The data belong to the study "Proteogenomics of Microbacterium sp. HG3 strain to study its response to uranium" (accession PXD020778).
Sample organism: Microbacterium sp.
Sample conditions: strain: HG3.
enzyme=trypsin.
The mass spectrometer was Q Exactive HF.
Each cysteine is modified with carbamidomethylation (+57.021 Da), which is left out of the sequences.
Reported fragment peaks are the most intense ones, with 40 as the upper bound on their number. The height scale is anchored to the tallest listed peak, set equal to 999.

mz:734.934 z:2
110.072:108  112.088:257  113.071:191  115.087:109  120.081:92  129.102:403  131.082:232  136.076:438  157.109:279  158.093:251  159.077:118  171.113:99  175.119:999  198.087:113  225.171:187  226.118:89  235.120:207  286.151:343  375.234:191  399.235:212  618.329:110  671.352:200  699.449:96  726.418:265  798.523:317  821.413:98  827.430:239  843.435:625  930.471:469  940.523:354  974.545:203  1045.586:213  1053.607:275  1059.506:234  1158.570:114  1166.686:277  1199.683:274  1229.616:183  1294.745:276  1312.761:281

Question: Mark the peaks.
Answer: [(175.119, "y1"), (699.449, "y7"), (798.523, "y8"), (1199.683, "y12"), (1312.761, "y13"), (671.352, "b6"), (827.430, "b8"), (940.523, "b9"), (1053.607, "b10"), (1166.686, "b11"), (1294.745, "b13"), (157.109, "y1-H2O"), (158.093, "y1-NH3"), (286.151, "y3-NH3"), (399.235, "y4-NH3"), (726.418, "parent-NH3^2"), (171.113, "internal-GL"), (112.088, "immonium R-NH3")]

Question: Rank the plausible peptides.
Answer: RLTGNEVGLLLGAR [99%]
Probably mixed in: ASGANLPHLIAVESPQQDISR (3+, m/z 735.05): b2 159.077, y3 375.234, y7 843.435, y8 930.471, b10 974.545, b11 1045.586, y9 1059.506, y10 1158.570, y11 1229.616